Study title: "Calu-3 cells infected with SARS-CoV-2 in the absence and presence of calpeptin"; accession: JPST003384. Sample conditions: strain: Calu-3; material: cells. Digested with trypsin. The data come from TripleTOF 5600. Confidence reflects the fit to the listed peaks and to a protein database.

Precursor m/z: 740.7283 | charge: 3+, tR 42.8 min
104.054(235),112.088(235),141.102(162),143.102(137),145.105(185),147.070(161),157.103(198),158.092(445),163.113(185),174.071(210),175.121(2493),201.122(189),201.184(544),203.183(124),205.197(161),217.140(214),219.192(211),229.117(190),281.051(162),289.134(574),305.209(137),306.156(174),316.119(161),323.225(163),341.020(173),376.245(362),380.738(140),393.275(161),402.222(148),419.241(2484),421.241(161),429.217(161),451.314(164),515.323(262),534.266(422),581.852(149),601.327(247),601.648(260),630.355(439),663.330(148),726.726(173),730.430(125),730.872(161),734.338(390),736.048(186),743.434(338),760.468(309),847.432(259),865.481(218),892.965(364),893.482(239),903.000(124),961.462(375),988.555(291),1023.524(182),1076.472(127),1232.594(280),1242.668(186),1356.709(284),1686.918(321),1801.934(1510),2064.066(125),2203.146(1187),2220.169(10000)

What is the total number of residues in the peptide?
16 amino acid residues.

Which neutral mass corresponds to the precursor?
In daltons, 2219.163, from (m/z − 1.00728) × 3.

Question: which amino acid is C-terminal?
Arginine, written R.

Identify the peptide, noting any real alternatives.
(itraq8)-ARVEVERDNLAEDIMR, 0.99

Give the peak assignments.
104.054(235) Imm-M,112.088(235) n/a,141.102(162) n/a,143.102(137) n/a,145.105(185) n/a,147.070(161) n/a,157.103(198) n/a,158.092(445) y1-17,163.113(185) n/a,174.071(210) n/a,175.121(2493) y1,201.122(189) int. VE-28,201.184(544) n/a,203.183(124) n/a,205.197(161) n/a,217.140(214) n/a,219.192(211) n/a,229.117(190) int. VE,281.051(162) n/a,289.134(574) y2-17,305.209(137) intact tag,306.156(174) y2,316.119(161) n/a,323.225(163) n/a,341.020(173) n/a,376.245(362) b1,380.738(140) b4^2,393.275(161) n/a,402.222(148) y3-17,419.241(2484) y3,421.241(161) n/a,429.217(161) n/a,451.314(164) n/a,515.323(262) b2-17,534.266(422) y4,581.852(149) n/a,601.327(247) n/a,601.648(260) n/a,630.355(439) b8^2,663.330(148) n/a,726.726(173) n/a,730.430(125) n/a,730.872(161) y12^2,734.338(390) y6,736.048(186) n/a,743.434(338) b4-17,760.468(309) b4,847.432(259) y7,865.481(218) n/a,892.965(364) b13-17^2,893.482(239) n/a,903.000(124) n/a,961.462(375) y8,988.555(291) b6,1023.524(182) b15^2,1076.472(127) n/a,1232.594(280) y10,1242.668(186) b8-17,1356.709(284) b9-17,1686.918(321) b12,1801.934(1510) b13,2064.066(125) n/a,2203.146(1187) n/a,2220.169(10000) precursor

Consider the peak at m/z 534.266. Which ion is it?
The m/z 534.266 peak is y4, meaning the last 4 residues (DIMR), charge 1+.

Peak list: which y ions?
y1, y2, y3, y4, y6, y7, y8, y10 and y12.

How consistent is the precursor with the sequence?
By calculation the m/z is 740.7284, which means an error of -0.2 ppm.